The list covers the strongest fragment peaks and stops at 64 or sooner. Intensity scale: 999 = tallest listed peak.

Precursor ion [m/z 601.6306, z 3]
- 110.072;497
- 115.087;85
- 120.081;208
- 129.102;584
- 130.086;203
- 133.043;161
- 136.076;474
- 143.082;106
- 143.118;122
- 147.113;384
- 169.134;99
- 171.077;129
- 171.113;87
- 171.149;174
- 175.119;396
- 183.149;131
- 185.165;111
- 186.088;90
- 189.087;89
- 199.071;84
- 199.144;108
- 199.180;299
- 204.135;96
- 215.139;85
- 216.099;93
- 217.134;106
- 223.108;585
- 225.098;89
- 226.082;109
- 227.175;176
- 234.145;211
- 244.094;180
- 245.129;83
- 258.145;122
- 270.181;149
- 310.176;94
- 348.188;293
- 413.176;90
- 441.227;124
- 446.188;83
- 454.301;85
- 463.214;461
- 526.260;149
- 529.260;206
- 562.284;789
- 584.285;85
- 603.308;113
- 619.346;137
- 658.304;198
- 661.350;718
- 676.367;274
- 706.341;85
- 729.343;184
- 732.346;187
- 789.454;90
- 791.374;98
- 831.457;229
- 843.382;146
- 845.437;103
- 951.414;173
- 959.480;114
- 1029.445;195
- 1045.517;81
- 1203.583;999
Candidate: KEDGVEANEGLVVDNSK
Posterior probability: 0.99
Modifications: none | Molecular formula: C74H123N21O31 | Calculated monoisotopic mass: 1801.8694 Da | Intensity explained: 43%
Labelled peaks: y5 = 562.284; y6 = 661.350; y4-18^2 = 223.108; y1-18 = 129.102; y4 = 463.214; y1 = 147.113; y3 = 348.188; y8 = 831.457; y2 = 234.145; b5 = 529.260; y1-17 = 130.086; b6 = 658.304; b10 = 1029.445; b7 = 729.343; GLV internal = 270.181; b8 = 843.382; b2 = 258.145; y4-17 = 446.188

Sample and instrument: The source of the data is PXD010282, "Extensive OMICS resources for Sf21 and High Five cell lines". Species in the dataset: Spodoptera frugiperda and Trichoplusia ni. Cell pellets lysed by sonication in RapiGest, reduced/alkylated, TCA precipitated, LysC/trypsin digested, HLB desalted, offline high-pH RP fractionation into 10 pooled fractions; nanoLC-MS/MS DDA HCD on Orbitrap Fusion Lumos. Recorded for this sample: strain: Sf21; material: cells; extract: tryptic peptides, high pH reversed-phase prefractionated; method: MaxQuant Andromeda peak list, HCD FTMS. Protein cleavage by trypsin. Where isotope peaks gave a fragment's charge, it was converted to its singly charged m/z.